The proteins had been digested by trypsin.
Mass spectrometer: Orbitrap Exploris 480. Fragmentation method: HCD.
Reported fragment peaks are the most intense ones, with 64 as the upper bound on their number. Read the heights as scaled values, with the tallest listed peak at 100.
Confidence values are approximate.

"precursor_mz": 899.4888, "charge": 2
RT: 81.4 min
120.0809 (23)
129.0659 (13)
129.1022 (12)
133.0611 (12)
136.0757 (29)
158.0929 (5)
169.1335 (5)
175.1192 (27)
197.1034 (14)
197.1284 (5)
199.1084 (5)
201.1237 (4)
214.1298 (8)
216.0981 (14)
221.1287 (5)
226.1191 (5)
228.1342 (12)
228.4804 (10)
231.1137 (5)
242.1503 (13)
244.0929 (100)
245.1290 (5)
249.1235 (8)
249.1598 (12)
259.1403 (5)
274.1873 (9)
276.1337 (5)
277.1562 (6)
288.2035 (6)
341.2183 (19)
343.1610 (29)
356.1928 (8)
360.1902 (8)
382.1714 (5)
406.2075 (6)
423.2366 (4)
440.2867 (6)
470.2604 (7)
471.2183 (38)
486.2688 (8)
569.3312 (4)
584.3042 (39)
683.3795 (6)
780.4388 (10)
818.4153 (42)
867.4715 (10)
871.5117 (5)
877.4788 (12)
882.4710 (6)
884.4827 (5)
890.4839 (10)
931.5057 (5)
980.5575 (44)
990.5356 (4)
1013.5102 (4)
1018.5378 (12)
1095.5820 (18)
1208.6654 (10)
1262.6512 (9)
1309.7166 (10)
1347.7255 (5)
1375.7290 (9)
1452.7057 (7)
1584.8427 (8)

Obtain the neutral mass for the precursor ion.
Computed: 1796.963 Da. Method: (m/z − 1.00728) × 2.

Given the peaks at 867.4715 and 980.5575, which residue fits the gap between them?
The difference is 113.0860, which corresponds to leucine or isoleucine (L/I), residue mass 113.0841.

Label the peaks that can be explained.
y1 +R: 175.12
y3 +FT: 423.24
y6 +PFL: 780.44
y7 +S: 867.47
y8 +L: 980.56
y9 +D: 1095.58
y10 +I: 1208.67
y11 +T: 1309.72
y13 +FQ: 1584.84
b2 +GR: 214.13
b7: 818.42
b8 +L: 931.51
b9 +S: 1018.54
b11 +PF: 1262.65
b12 +L: 1375.73
y1-17: 158.09
y2-17: 259.14
y3-17: 406.21
b2-17: 197.10
a9: 990.54
prec-18^2: 890.48
Imm-F: 120.08

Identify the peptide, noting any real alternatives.
GRFQTIDLSPFLFTR - 0.99

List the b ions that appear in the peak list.
b2, b7, b8, b9, b11 and b12.

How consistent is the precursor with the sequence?
The m/z should be 899.4860 in theory, so the error is +3.2 ppm.

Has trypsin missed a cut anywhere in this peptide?
1 in total, after R2.

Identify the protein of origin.
FAD-dependent oxidoreductase domain-containing protein 1 (FOXRED1, Q96CU9), residues 459 to 473.